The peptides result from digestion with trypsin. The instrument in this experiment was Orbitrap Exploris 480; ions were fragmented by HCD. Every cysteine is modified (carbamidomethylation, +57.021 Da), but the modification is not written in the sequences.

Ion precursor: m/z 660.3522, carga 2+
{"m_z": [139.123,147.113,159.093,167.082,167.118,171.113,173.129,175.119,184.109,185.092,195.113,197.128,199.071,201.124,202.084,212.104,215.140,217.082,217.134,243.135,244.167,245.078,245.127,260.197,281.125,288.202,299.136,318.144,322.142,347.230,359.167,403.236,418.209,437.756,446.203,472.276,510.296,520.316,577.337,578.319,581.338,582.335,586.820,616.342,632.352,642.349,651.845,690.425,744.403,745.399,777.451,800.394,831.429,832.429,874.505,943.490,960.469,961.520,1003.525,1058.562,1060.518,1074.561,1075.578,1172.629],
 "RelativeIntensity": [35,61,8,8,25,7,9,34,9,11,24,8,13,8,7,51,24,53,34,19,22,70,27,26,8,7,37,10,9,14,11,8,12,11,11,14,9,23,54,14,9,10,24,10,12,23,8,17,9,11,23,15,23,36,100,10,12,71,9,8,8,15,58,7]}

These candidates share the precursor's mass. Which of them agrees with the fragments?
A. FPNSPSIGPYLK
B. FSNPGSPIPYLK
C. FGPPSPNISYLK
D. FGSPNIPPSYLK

The answer is FPNSPSIGPYLK, option A. Matched fragment ions of the b and y series: 16 for A, 10 for B, 6 for C and 6 for D.

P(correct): 99%
What each peak is:
mz,ion
147.113,y1
167.082,SP-H2O internal
171.113,IG internal
173.129,SI-CO internal
184.109,PN-CO internal
185.092,SP internal
201.124,SI internal
202.084,NS internal
212.104,PN internal
217.134,a2
245.127,b2
260.197,y2
281.125,PNS-H2O internal
299.136,PNS internal
318.144,GPY internal
359.167,b3
418.209,a4
437.756,y8++
446.203,b4
520.316,y4
577.337,y5
586.820,y11++
651.845,parent-NH3++
690.425,y6
777.451,y7
800.394,b8
874.505,y8
1058.562,y10-NH3
1060.518,b10
1075.578,y10
1172.629,y11